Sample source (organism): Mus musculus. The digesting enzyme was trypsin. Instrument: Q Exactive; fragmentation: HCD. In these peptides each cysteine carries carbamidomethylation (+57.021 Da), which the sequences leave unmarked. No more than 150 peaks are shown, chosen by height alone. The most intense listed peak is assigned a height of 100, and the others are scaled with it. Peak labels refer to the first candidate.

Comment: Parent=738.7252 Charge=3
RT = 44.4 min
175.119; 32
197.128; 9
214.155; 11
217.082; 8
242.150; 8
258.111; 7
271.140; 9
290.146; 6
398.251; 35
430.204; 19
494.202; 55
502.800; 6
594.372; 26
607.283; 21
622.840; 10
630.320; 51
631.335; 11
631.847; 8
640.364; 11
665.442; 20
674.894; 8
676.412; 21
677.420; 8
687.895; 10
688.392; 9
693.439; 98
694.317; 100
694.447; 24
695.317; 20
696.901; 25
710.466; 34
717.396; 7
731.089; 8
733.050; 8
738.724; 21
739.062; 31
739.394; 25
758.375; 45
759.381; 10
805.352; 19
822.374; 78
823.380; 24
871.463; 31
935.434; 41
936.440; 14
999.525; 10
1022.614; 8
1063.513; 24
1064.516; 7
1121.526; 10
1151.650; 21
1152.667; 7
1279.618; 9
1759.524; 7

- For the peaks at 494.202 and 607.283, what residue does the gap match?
  A gap of 113.081 fits leucine or isoleucine (L/I), residue mass 113.084.

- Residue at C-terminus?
  Arginine, R.

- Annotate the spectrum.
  {"175.119": "y1", "290.146": "y2", "494.202": "y4", "607.283": "y5", "694.317": "y6", "822.374": "y7", "1063.513": "y9", "242.150": "b2", "398.251": "b3", "594.372": "b5", "693.439": "b6", "1022.614": "b8", "1151.650": "b9", "640.364": "b10^2", "696.901": "b11^2", "430.204": "y4-CH4SO", "630.320": "y6-CH4SO", "758.375": "y7-CH4SO", "805.352": "y7-NH3", "871.463": "y8-CH4SO", "999.525": "y9-CH4SO", "676.412": "b6-NH3", "502.800": "b8-H2O^2", "631.847": "b10-NH3^2", "687.895": "b11-H2O^2", "214.155": "a2", "665.442": "a6", "717.396": "p-CH4SO^3", "733.050": "p-NH3^3", "738.724": "p^3", "197.128": "PV internal", "217.082": "SE internal", "258.111": "EQ internal", "677.420": "b6-NH3 13C", "688.392": "b11-H2O^2 13C", "694.447": "b6 13C", "695.317": "y6 13C", "739.062": "p^3 13C", "739.394": "p^3 13C2", "759.381": "y7-CH4SO 13C", "823.380": "y7 13C", "1064.516": "y9 13C"}

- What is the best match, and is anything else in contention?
  #1 QLRPVVK[GG]SEQLQSLGM[Oxidation]DR (prob. 0.99)